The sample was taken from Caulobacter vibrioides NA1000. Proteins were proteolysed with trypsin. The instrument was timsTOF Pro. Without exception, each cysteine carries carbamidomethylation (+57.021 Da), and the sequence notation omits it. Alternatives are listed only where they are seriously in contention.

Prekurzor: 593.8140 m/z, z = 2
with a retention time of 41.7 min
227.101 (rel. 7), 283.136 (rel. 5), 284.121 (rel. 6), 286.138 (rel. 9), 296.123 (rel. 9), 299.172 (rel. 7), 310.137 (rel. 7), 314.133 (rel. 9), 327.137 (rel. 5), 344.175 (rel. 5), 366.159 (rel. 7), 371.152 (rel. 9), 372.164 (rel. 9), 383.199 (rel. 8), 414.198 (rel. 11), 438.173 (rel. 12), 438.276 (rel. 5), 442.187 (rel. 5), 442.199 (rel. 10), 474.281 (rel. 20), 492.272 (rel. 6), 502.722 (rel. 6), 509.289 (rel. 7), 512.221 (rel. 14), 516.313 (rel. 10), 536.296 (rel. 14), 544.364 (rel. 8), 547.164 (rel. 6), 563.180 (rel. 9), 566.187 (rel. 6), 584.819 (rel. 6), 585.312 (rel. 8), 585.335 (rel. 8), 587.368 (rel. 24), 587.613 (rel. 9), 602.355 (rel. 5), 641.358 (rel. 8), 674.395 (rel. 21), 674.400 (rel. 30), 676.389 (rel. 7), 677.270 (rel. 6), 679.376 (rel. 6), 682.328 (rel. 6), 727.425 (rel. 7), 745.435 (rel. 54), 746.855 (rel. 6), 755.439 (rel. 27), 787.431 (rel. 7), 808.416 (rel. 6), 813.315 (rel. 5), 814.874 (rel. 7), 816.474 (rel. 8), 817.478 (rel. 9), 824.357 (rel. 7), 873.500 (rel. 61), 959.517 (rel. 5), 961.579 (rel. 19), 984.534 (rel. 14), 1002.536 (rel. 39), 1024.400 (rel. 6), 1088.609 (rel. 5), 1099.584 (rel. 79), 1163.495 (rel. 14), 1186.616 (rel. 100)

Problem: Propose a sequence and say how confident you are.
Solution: SPEGAASILWR 99%

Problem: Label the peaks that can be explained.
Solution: {"474.281": "y(3)", "587.368": "y(4)", "674.400": "y(5)", "745.435": "y(6)", "816.474": "y(7)", "873.500": "y(8)", "1002.536": "y(9)", "1099.584": "y(10)", "314.133": "b(3)", "371.152": "b(4)", "442.199": "b(5)", "344.175": "y(2)-17", "727.425": "y(6)-18", "984.534": "y(9)-18", "296.123": "b(3)-18", "808.416": "b(9)-18", "286.138": "a(3)", "414.198": "a(5)", "584.819": "prec-18(2+)", "585.312": "prec-17(2+)", "1186.616": "prec", "227.101": "internal-PE", "284.121": "internal-PEG"}

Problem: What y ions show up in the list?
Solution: y3, y4, y5, y6, y7, y8, y9 and y10.

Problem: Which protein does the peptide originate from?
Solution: Acetyl-coenzyme A carboxylase carboxyl transferase subunit alpha (accA, B8H2N7), residues 227 to 237.